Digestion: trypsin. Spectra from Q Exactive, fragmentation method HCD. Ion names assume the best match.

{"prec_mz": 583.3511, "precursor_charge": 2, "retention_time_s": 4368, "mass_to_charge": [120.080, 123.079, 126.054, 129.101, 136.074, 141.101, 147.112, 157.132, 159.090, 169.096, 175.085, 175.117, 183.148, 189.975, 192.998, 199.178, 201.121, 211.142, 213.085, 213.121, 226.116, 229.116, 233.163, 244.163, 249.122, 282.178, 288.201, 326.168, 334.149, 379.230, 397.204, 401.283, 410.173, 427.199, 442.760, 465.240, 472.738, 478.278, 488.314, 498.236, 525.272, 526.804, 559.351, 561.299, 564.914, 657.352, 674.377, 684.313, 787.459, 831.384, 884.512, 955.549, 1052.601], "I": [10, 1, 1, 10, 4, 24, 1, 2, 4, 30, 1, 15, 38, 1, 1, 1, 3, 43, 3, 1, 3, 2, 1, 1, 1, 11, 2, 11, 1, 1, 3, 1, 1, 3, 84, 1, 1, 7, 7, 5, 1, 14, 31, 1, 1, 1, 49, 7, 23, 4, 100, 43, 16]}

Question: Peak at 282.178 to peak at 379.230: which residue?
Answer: The interval measures 97.052 and matches proline (P), residue mass 97.053.

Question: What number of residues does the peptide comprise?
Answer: It has 11 residues.

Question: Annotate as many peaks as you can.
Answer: 141.101 (PA-CO internal); 169.096 (PA internal); 175.117 (y1+); 183.148 (a2+); 201.121 (SL internal); 211.142 (b2+); 229.116 (LD internal); 282.178 (b3+); 288.201 (y2+); 326.168 (PLD internal); 379.230 (b4+); 397.204 (APLD internal); 401.283 (y3+); 442.760 (y8++); 478.278 (y9++); 488.314 (y4+); 526.804 (y10++); 559.351 (y5+); 657.352 (y6-NH3+); 674.377 (y6+); 787.459 (y7+); 884.512 (y8+); 955.549 (y9+); 1052.601 (y10+)

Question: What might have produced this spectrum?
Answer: IPAPLDASLLR 0.99

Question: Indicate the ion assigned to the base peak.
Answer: The ion at m/z 884.512 is y8+, corresponding to the last 8 residues (PLDASLLR), charge 1+.

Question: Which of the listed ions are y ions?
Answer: y1, y2, y3, y4, y5, y6, y7, y8, y9 and y10.

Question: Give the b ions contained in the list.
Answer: b2, b3 and b4.